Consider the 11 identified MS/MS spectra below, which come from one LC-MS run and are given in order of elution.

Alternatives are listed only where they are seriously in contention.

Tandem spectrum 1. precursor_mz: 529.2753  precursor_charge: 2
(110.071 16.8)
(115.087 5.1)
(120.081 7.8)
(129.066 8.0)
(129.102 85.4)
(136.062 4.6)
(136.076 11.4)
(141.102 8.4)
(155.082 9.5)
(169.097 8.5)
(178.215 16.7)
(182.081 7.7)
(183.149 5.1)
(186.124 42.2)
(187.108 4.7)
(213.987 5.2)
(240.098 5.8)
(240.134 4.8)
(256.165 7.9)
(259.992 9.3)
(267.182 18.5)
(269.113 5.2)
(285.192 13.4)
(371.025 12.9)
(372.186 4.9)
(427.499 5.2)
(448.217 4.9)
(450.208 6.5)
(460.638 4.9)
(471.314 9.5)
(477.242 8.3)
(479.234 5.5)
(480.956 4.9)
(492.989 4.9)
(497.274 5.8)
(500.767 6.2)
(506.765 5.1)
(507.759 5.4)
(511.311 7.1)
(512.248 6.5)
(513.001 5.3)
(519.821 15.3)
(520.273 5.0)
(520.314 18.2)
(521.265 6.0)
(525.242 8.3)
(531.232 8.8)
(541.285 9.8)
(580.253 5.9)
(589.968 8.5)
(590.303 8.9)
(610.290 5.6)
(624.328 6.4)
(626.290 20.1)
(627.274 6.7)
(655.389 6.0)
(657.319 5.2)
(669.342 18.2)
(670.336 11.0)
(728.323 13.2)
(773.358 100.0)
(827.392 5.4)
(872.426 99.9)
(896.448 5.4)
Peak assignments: [(182.081, "y1 +Y"), (269.113, "y2 +S"), (626.290, "y5 +SRN"), (773.358, "y6 +F"), (872.426, "y7 +V"), (500.767, "y8++ +K"), (186.124, "b2 +GK"), (285.192, "b3 +V"), (169.097, "b2-NH3"), (267.182, "b3-H2O"), (520.273, "precursor-H2O++"), (120.081, "imm F"), (136.076, "imm Y")]
ID: GKVFSRNSY, secure
Mass error: +0.8 ppm
Explained intensity: 42%
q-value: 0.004
Protein's organism: Homo sapiens
Order not fixed by the main ion series: S5-N7

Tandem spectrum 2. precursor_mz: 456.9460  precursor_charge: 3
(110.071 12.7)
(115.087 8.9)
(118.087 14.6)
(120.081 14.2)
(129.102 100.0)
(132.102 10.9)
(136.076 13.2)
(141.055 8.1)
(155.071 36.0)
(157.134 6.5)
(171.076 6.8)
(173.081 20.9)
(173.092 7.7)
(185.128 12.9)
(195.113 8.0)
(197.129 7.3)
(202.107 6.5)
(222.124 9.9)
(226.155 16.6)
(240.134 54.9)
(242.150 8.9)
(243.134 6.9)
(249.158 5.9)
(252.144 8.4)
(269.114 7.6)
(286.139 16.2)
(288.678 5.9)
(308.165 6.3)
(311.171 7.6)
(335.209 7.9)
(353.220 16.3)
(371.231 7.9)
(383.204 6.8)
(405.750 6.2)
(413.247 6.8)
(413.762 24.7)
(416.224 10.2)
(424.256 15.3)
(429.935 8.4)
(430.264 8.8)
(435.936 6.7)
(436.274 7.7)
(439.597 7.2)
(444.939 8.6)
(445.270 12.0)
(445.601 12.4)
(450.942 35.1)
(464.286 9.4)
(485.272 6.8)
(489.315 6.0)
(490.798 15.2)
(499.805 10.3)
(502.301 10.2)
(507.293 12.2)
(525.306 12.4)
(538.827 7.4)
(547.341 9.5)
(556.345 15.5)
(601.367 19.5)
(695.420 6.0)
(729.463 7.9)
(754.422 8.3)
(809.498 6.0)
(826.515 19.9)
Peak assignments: [(132.102, "y1 +L"), (502.301, "y4 +KNQ"), (601.367, "y5 +V"), (729.463, "y6 +K"), (826.515, "y7 +P"), (413.762, "y7++"), (464.286, "y8++ +T"), (499.805, "y9++ +A"), (556.345, "y10++ +I"), (371.231, "b3 +EKI"), (242.150, "y2-H2O"), (243.134, "y2-NH3"), (485.272, "y4-NH3"), (809.498, "y7-NH3"), (490.798, "y9-H2O++"), (547.341, "y10-H2O++"), (240.134, "b2-H2O"), (353.220, "b3-H2O"), (424.256, "b4-H2O"), (525.306, "b5-H2O"), (489.315, "b9-H2O++"), (450.942, "precursor-H2O+++"), (695.420, "int(PKVKNQ)")]
ID: EKIATPKVKNQL, secure
Mass error: +1.8 ppm
Explained intensity: 40%
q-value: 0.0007
Protein's organism: Homo sapiens
Order not fixed by the main ion series: E1-K2, K9-Q11

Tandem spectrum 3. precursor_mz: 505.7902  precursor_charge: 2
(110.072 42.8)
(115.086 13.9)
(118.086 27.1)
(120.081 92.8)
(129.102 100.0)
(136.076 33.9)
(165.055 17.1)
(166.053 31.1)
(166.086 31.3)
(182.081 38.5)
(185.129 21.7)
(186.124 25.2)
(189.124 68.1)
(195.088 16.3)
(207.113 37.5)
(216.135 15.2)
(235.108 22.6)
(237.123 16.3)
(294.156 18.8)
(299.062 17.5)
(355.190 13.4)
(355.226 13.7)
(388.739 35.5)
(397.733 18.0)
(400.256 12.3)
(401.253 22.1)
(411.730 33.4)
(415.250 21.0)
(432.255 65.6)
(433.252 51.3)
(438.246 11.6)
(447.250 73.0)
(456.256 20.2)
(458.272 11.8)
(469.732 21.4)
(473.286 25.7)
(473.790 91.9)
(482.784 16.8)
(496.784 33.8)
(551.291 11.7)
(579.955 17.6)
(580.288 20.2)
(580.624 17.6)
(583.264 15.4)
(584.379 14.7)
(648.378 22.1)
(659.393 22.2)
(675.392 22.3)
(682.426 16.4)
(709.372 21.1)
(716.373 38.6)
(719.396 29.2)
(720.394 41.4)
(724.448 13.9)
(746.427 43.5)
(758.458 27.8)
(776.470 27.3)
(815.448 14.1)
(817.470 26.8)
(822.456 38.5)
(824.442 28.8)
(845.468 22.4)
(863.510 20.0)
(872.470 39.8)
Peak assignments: [(118.086, "y1 +V"), (189.124, "y2 +A"), (648.378, "y6"), (776.470, "y7 +K"), (388.739, "y7++"), (863.510, "y8 +S"), (432.255, "y8++"), (235.108, "b2 +FS"), (709.372, "b6"), (355.190, "b6++"), (822.456, "b7 +L"), (411.730, "b7++"), (447.250, "b8++ +A"), (584.379, "y6-CH4SO"), (400.256, "y8-CH4SO++"), (758.458, "b7-CH4SO"), (438.246, "b8-H2O++"), (207.113, "a2"), (473.790, "precursor-CH4SO++"), (496.784, "precursor-H2O++"), (120.081, "imm F")]
ID: FSKM[Oxidation]KALAV, secure
Mass error: +2.8 ppm
Explained intensity: 42%
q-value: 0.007
Order not fixed by the main ion series: M4-A6

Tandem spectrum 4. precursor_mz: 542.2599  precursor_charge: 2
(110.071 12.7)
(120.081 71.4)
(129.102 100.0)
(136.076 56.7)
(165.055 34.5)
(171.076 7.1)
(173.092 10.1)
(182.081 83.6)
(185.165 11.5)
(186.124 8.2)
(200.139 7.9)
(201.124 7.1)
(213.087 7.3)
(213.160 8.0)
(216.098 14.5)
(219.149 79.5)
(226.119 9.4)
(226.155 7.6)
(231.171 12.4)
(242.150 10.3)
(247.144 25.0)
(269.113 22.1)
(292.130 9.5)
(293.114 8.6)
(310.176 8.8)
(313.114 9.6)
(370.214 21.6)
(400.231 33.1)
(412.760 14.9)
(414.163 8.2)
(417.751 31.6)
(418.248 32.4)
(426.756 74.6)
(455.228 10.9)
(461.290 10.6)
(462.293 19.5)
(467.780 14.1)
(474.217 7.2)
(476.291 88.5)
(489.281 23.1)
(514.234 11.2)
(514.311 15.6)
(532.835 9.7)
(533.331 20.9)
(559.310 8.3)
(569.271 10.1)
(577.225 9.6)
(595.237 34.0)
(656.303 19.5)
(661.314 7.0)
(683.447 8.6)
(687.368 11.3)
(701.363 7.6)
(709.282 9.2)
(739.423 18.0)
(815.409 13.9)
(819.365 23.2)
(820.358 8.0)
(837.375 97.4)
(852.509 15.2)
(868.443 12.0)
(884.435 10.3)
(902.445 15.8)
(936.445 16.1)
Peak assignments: [(182.081, "y1 +Y"), (269.113, "y2 +S"), (595.237, "y6"), (709.282, "y7 +N"), (837.375, "y8 +K"), (936.445, "y9 +V"), (247.144, "b2 +FV"), (489.281, "b4 +KN"), (701.363, "b6 +PD"), (815.409, "b8 +GG"), (902.445, "b9 +S"), (577.225, "y6-H2O"), (819.365, "y8-H2O"), (820.358, "y8-NH3"), (884.435, "b9-H2O"), (219.149, "a2"), (461.290, "a4"), (213.087, "int(PD)"), (414.163, "int(PDGGS)"), (455.228, "int(KNPD)"), (120.081, "imm F"), (136.076, "imm Y")]
ID: FVKNPDGGSY, secure
Mass error: +1.8 ppm
Explained intensity: 44%
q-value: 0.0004
Protein's organism: Homo sapiens
Order not fixed by the main ion series: P5-D6
Probably mixed in: RKDPNKLVL/2 at m/z 541.84, with y2 231.171, b3 400.231, y6 683.447, b6 739.423, b7 852.509

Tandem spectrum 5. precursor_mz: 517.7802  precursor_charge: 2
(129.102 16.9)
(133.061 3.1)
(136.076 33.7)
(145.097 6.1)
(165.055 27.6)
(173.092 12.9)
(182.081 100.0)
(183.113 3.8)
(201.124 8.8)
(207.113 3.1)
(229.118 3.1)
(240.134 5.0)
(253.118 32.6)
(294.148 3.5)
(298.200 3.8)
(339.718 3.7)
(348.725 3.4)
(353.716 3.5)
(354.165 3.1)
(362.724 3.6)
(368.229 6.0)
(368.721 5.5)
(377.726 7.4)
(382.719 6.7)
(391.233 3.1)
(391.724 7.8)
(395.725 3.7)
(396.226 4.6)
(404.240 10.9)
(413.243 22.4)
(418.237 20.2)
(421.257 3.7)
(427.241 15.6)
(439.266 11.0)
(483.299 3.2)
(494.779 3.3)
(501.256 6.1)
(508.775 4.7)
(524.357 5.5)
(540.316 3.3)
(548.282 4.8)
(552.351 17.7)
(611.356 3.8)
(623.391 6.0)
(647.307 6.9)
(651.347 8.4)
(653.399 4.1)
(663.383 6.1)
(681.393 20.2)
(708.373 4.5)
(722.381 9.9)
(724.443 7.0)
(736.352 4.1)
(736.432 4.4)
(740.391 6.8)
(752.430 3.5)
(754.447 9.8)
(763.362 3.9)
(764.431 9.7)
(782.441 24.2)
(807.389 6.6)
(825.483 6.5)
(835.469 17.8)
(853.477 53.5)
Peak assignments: [(182.081, "y1 +Y"), (253.118, "y2 +A"), (354.165, "y3 +T"), (240.134, "b2 +[Gln->pyro-Glu]-QK"), (368.229, "b3 +K"), (439.266, "b4 +A"), (552.351, "b5 +I"), (681.393, "b6 +E"), (782.441, "b7 +T"), (391.724, "b7++"), (853.477, "b8 +A"), (427.241, "b8++"), (421.257, "b4-H2O"), (663.383, "b6-H2O"), (764.431, "b7-H2O"), (382.719, "b7-H2O++"), (835.469, "b8-H2O"), (418.237, "b8-H2O++"), (524.357, "a5"), (653.399, "a6"), (754.447, "a7"), (825.483, "a8"), (508.775, "precursor-H2O++"), (145.097, "int(TA-CO)"), (173.092, "int(TA)"), (136.076, "imm Y")]
ID: [Gln->pyro-Glu]-QKKAIETAY, secure
Mass error: +1.4 ppm
Explained intensity: 65%
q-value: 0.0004
Protein's organism: Homo sapiens
Order not fixed by the main ion series: Q1-K2

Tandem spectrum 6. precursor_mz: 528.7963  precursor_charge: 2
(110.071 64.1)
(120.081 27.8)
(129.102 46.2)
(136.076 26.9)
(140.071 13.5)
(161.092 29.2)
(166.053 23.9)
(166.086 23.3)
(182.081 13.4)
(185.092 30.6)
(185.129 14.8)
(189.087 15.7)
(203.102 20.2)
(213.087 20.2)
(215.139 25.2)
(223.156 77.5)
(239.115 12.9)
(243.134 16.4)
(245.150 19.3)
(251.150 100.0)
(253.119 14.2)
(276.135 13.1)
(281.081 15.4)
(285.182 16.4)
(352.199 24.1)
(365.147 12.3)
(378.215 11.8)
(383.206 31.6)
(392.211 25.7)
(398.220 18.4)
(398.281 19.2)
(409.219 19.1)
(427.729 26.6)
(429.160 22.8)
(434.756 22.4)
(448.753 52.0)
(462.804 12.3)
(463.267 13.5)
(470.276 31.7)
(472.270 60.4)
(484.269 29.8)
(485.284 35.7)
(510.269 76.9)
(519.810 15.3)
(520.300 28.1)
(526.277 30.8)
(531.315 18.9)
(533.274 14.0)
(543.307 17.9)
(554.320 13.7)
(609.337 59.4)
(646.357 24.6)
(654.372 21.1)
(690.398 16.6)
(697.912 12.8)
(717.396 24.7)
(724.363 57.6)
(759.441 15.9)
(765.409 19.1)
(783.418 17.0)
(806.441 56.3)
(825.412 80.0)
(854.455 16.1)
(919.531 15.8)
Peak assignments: [(161.092, "y2 +AA"), (531.315, "y5 +KEL"), (806.441, "y7 +FQ"), (919.531, "y8 +L"), (251.150, "b2 +HL"), (398.220, "b3 +F"), (526.277, "b4 +Q"), (654.372, "b5 +K"), (783.418, "b6 +E"), (392.211, "b6++"), (448.753, "b7++ +L"), (484.269, "b8++ +A"), (765.409, "b6-H2O"), (383.206, "b6-H2O++"), (223.156, "a2"), (533.274, "int(FQKE)"), (110.071, "imm H"), (120.081, "imm F")]
ID: HLFQKELAA, secure
Mass error: +1.6 ppm
Explained intensity: 36%
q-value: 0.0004
Protein's organism: Homo sapiens
Order not fixed by the main ion series: none

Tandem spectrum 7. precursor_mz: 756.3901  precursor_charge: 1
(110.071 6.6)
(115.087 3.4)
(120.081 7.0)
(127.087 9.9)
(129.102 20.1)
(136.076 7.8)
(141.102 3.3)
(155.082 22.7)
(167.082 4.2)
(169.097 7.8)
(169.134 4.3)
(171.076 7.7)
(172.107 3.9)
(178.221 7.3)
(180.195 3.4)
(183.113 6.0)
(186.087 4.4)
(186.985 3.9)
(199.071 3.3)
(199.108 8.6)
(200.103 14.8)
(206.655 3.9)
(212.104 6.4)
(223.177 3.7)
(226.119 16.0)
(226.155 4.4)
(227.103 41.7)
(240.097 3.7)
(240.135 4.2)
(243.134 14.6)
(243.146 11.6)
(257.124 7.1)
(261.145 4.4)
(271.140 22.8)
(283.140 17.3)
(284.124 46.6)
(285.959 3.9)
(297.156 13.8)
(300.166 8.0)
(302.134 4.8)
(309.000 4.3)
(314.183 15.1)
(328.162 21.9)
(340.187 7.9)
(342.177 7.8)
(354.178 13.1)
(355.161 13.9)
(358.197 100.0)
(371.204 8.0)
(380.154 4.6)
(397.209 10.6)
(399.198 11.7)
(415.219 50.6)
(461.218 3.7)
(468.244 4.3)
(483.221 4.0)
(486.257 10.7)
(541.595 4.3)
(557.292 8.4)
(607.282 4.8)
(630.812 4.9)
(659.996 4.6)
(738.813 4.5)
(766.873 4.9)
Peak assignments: [(261.145, "y2 +EL"), (358.197, "y3 +P"), (415.219, "y4 +G"), (486.257, "y5 +A"), (557.292, "y6 +A"), (200.103, "b3 +GAA"), (271.140, "b4 +A"), (342.177, "b5 +A"), (399.198, "b6 +G"), (243.134, "y2-H2O"), (340.187, "y3-H2O"), (397.209, "y4-H2O"), (468.244, "y5-H2O"), (607.282, "b8-H2O"), (172.107, "a3"), (243.146, "a4"), (314.183, "a5"), (371.204, "a6"), (226.119, "int(AGP)"), (284.124, "int(GPE)"), (297.156, "int(AAGP)"), (355.161, "int(AGPE)")]
ID: GAAAAGPEL, secure
Mass error: +1.9 ppm
Explained intensity: 55%
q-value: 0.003
Protein's organism: Homo sapiens
Order not fixed by the main ion series: G1-A3, E8-L9

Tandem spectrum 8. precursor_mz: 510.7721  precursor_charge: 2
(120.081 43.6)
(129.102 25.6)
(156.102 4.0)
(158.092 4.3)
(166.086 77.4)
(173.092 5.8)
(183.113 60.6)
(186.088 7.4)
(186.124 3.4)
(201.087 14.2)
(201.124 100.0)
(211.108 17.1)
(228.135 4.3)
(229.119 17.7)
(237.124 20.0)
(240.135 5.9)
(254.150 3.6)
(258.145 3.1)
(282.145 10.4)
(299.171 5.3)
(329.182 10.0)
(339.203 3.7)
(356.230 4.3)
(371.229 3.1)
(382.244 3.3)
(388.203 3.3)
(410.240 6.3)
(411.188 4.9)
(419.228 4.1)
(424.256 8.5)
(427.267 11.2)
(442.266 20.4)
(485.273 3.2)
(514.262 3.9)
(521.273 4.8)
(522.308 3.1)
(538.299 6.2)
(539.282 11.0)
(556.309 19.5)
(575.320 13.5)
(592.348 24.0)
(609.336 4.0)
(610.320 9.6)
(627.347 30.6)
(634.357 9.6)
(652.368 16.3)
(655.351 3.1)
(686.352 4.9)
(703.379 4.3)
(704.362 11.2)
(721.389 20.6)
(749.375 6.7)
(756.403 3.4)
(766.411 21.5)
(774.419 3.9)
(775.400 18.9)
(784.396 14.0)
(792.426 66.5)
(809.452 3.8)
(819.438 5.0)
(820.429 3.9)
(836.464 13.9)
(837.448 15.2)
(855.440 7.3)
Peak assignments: [(166.086, "y1 +F"), (237.124, "y2 +A"), (592.348, "y5 +KIN"), (721.389, "y6 +E"), (792.426, "y7 +A"), (229.119, "b2 +EV"), (575.320, "y5-NH3"), (703.379, "y6-H2O"), (704.362, "y6-NH3"), (774.419, "y7-H2O"), (775.400, "y7-NH3"), (388.203, "y7-NH3++"), (211.108, "b2-H2O"), (282.145, "b3-H2O"), (411.188, "b4-H2O"), (539.282, "b5-H2O"), (652.368, "b6-H2O"), (766.411, "b7-H2O"), (837.448, "b8-H2O"), (419.228, "b8-H2O++"), (201.124, "a2"), (158.092, "int(NA-CO)"), (173.092, "int(AE-CO)"), (186.088, "int(NA)"), (201.087, "int(AE)"), (228.135, "int(IN)"), (240.135, "int(EK-H2O)"), (258.145, "int(EK)"), (299.171, "int(INA)"), (329.182, "int(AEK)"), (356.230, "int(KIN)"), (371.229, "int(EKI)"), (427.267, "int(KINA)"), (442.266, "int(AEKI)"), (485.273, "int(EKIN)"), (120.081, "imm F")]
ID: EVAEKINAF, secure
Mass error: +0.9 ppm
Explained intensity: 69%
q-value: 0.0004
Protein's organism: Homo sapiens
Order not fixed by the main ion series: E1-V2, K5-N7

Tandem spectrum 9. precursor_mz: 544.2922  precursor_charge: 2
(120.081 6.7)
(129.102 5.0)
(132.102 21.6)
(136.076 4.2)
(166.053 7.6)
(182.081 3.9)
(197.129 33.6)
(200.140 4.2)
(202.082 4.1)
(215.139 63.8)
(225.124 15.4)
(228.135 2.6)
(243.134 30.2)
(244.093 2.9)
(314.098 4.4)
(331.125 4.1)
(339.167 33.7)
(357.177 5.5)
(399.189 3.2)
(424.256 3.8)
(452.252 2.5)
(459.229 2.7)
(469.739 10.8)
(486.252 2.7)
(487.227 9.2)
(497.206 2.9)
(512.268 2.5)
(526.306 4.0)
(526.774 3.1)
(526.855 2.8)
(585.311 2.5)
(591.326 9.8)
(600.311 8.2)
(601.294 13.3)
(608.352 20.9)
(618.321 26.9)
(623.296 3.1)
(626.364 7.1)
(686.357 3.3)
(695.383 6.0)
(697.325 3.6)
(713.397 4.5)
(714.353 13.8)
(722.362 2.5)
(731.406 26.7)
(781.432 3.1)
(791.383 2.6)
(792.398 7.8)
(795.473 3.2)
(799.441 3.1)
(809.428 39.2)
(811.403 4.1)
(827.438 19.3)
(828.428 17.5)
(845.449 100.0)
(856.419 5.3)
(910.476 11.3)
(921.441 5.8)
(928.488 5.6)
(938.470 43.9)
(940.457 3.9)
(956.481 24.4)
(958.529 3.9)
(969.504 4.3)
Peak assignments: [(132.102, "y1 +L"), (618.321, "y5"), (731.406, "y6 +L"), (845.449, "y7 +N"), (958.529, "y8 +L"), (243.134, "b2 +EL"), (357.177, "b3 +N"), (626.364, "b5 +LR"), (713.397, "b6 +S"), (827.438, "b7 +N"), (956.481, "b8 +E"), (600.311, "y5-H2O"), (601.294, "y5-NH3"), (828.428, "y7-NH3"), (225.124, "b2-H2O"), (339.167, "b3-H2O"), (452.252, "b4-H2O"), (608.352, "b5-H2O"), (695.383, "b6-H2O"), (809.428, "b7-H2O"), (938.470, "b8-H2O"), (469.739, "b8-H2O++"), (215.139, "a2"), (799.441, "a7"), (928.488, "a8"), (200.140, "int(LN-CO)"), (202.082, "int(SN)"), (228.135, "int(LN)"), (244.093, "int(NE)"), (331.125, "int(SNE)"), (487.227, "int(RSNE)")]
ID: ELNLRSNEL, secure
Mass error: +2.7 ppm
Explained intensity: 76%
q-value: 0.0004
Protein's organism: Homo sapiens
Order not fixed by the main ion series: none

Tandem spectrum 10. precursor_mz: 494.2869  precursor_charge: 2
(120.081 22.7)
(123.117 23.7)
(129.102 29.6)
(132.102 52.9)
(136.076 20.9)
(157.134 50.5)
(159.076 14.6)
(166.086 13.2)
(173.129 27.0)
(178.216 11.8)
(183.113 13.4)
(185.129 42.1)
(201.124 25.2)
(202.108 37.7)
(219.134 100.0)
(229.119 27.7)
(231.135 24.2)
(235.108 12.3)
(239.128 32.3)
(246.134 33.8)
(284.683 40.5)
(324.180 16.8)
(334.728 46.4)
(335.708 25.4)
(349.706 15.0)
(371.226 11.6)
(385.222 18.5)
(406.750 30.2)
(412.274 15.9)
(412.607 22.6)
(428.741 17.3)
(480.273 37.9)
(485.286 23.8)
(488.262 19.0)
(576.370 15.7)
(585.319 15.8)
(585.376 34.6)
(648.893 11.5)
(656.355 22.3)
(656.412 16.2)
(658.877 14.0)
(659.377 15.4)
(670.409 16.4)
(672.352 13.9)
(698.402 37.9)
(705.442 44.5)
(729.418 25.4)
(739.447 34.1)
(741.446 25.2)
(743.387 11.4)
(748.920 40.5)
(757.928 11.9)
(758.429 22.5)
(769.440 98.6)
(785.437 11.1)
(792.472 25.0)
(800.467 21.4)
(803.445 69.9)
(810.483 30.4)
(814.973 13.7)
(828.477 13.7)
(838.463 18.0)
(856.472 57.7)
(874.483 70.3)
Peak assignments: [(132.102, "y1 +L"), (219.134, "y2 +S"), (656.412, "y6"), (803.445, "y7 +M[Oxidation]"), (874.483, "y8 +A"), (185.129, "b2 +LA"), (488.262, "b4 +M[Oxidation]R"), (585.319, "b5 +P"), (698.402, "b6 +L"), (349.706, "b6++"), (769.440, "b7 +A"), (385.222, "b7++"), (856.472, "b8 +S"), (428.741, "b8++"), (201.124, "y2-H2O"), (739.447, "y7-CH4SO"), (785.437, "y7-H2O"), (810.483, "y8-CH4SO"), (705.442, "b7-CH4SO"), (792.472, "b8-CH4SO"), (838.463, "b8-H2O"), (157.134, "a2"), (670.409, "a6"), (741.446, "a7"), (828.477, "a8"), (485.286, "precursor-H2O++"), (159.076, "int(AS)")]
ID: LAM[Oxidation]RPLASL, secure
Mass error: +1.0 ppm
Explained intensity: 53%
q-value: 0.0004
Protein's organism: Homo sapiens
Order not fixed by the main ion series: none

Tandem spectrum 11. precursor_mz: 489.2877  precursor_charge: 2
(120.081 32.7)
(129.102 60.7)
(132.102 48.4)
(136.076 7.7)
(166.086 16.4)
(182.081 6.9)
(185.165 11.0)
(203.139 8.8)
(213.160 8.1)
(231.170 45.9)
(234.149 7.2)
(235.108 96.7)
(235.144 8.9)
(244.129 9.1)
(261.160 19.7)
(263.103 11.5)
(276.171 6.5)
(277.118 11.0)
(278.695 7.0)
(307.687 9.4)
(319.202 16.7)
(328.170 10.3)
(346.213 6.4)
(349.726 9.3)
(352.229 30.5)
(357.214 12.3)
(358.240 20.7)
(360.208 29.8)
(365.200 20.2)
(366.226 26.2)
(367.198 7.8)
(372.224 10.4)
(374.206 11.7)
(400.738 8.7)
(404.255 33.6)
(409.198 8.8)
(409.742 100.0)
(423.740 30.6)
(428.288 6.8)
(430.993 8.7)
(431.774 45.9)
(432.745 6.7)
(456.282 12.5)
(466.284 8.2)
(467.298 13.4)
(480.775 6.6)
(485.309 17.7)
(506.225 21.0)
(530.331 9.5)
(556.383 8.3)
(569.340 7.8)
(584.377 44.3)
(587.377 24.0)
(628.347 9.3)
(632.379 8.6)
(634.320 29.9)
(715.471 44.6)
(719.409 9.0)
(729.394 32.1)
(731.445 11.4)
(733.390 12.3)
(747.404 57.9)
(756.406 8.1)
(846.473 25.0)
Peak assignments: [(132.102, "y1 +L"), (231.170, "y2 +V"), (587.377, "y5 +DKI"), (715.471, "y6 +K"), (358.240, "y6++"), (431.774, "y7++ +F"), (263.103, "b2 +DF"), (506.225, "b4 +KD"), (634.320, "b5 +K"), (747.404, "b6 +I"), (374.206, "b6++"), (846.473, "b7 +V"), (423.740, "b7++"), (213.160, "y2-H2O"), (349.726, "y6-NH3++"), (729.394, "b6-H2O"), (365.200, "b6-H2O++"), (235.108, "a2"), (719.409, "a6"), (480.775, "precursor-NH3++"), (244.129, "int(KD)"), (276.171, "int(FK)"), (357.214, "int(DKI)"), (372.224, "int(KDK)"), (456.282, "int(DKIV)"), (485.309, "int(KDKI)"), (120.081, "imm F")]
ID: DFKDKIVL, secure
Mass error: +1.5 ppm
Explained intensity: 53%
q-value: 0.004
Protein's organism: Homo sapiens
Order not fixed by the main ion series: none

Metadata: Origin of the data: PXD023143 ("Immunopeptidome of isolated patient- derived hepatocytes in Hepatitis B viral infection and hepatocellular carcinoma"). Source species: Homo sapiens. Sample details: extract: HLA-I bound peptides (immunoprecipitation). The experiment did not involve protease digestion of the sample. The peptide ions were fragmented by HCD; the mass spectrometer was Orbitrap Fusion Lumos.